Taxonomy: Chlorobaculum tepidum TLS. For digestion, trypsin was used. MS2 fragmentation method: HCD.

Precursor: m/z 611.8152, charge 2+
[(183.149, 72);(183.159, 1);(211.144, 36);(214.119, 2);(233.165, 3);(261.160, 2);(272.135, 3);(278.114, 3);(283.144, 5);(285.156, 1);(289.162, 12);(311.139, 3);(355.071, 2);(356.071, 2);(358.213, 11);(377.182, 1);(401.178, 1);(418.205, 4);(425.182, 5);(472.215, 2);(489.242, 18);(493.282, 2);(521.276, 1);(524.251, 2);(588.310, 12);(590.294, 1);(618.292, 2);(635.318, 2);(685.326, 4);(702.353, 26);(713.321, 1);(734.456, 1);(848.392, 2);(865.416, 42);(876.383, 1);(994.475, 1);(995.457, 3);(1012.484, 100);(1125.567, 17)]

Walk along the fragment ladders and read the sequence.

A precursor at m/z 611.8152 with charge 2+ means a neutral mass of 1221.616 Da.

y series (read from the C-terminus; start 19.018, water plus a proton):
y(n) 289.162: +270.144 = a gap that could be N + R
y(n) 418.205: +129.043 = E
y(n) 489.242: +71.037 = A
y(n) 588.310: +99.068 = V
y(n) 702.353: +114.043 = N
y(n) 865.416: +163.063 = Y
y(n) 1012.484: +147.068 = F
y(n) 1125.567: +113.083 = L/I
Final y -> MH+: 97.06 = P

b series from the N-terminal end, starting value H+ (1.007):
b2 211.144: +210.137 = a gap that could be L/I + P
b3 358.213: +147.069 = F
b4 521.276: +163.063 = Y
b5 635.318: +114.042 = N

That gives PLFYNVAE<gap 270.144>; these steps do not settle the rest. L is written for L/I.

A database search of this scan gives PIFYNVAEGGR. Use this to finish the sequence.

270.144: GGR, 270.144 by calculation
Calculated mass 1221.614 Da; observed 1221.616 Da.

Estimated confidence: 99%
Labelled peaks:
a2	183.149
b2	211.144
int. NV	214.119
int. IF-CO	233.165
int. IF	261.160
y3-NH3	272.135
int. YN	278.114
int. FY-CO	283.144
int. NVA	285.156
y3	289.162
int. FY	311.139
b3	358.213
int. YNV	377.182
y4-NH3	401.178
y4	418.205
int. FYN	425.182
y5-NH3	472.215
y5	489.242
a4	493.282
b4	521.276
int. FYNV	524.251
y6	588.310
b5-NH3	618.292
b5	635.318
y7-NH3	685.326
y7	702.353
y8-NH3	848.392
y8	865.416
y9-H2O	994.475
y9-NH3	995.457
y9	1012.484
y10	1125.567